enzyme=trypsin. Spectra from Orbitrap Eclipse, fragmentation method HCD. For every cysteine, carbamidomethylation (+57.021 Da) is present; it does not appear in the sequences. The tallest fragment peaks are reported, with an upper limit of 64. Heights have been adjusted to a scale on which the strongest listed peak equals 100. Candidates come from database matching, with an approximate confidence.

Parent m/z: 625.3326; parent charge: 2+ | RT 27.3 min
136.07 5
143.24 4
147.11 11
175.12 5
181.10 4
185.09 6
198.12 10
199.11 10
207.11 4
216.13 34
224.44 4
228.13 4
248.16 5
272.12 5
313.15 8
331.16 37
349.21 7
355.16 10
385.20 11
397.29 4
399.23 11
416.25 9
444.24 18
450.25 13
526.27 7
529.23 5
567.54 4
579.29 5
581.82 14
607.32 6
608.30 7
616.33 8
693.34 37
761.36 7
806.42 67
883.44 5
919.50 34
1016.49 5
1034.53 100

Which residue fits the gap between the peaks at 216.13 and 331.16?
The gap is 115.03, which matches aspartate (D), residue mass 115.03.

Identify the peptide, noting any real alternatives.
{"SKDIINETTTK": 0.99}

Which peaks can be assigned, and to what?
1034.53 is y9 | 806.42 is y7 | 693.34 is y6 | 331.16 is b3 | 216.13 is b2 | 919.50 is y8 | 444.24 is b4 | 581.82 is y10(2+) | 450.25 is y4 | 147.11 is y1 | 199.11 is b2-17 | 198.12 is b2-18 | 416.25 is a4 | 616.33 is precursor-18(2+) | 313.15 is b3-18 | 349.21 is y3 | 579.29 is y5 | 883.44 is b8-18 | 248.16 is y2 | 228.13 is int IN

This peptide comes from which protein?
Structural maintenance of chromosomes protein (Smc4, A0A8C2MZE3), residues 433 to 443 (shared; other genes: 1).

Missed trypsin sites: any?
Missed after K2; count 1.

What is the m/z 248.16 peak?
m/z 248.16 is identified as y2, representing the last 2 residues (TK), charge 1+.

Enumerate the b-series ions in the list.
b2, b3 and b4.